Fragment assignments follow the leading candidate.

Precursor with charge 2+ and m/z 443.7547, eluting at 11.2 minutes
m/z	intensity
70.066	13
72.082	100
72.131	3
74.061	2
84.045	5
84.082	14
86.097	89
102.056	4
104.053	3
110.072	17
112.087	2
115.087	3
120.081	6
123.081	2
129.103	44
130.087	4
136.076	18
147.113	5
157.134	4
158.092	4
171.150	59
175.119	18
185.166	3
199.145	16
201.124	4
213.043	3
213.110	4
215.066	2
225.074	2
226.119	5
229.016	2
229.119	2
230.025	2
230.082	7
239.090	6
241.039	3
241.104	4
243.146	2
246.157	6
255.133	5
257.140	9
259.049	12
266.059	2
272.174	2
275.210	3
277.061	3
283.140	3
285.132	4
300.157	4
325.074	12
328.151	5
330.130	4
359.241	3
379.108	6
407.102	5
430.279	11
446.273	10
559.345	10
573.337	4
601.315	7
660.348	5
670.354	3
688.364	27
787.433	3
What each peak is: 175.119 (y(1) +R); 246.157 (y(2) +A); 359.241 (y(3) +L); 430.279 (y(4) +A); 688.364 (y(6) +EE); 787.433 (y(7) +V); 199.145 (b(2) +VV); 158.092 (y(1)-NH3); 670.354 (y(6)-H2O); 171.150 (a(2)); 201.124 (internal VE-CO); 229.119 (internal VE); 330.130 (internal EEA); 72.082 (imm(V)); 84.045 (imm(E-H2O)); 86.097 (imm(L/I)); 102.056 (imm(E)); 112.087 (imm(R-NH3))
Ranking:
#1 VVEEALAR - 99%
Modified residues: none | Intensity explained: 55% | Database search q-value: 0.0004 | Source protein: Lipoprotein (NITMOv2_3711, A0A0K2GGL1) | Residues: 149-156 | Taxon: Nitrospira moscoviensis | Precursor neutral mass: 885.495 Da

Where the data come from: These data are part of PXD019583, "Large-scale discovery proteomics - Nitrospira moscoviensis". Organism: Nitrospira moscoviensis. Protease for the digest: trypsin. Mass spectrometer: Q Exactive.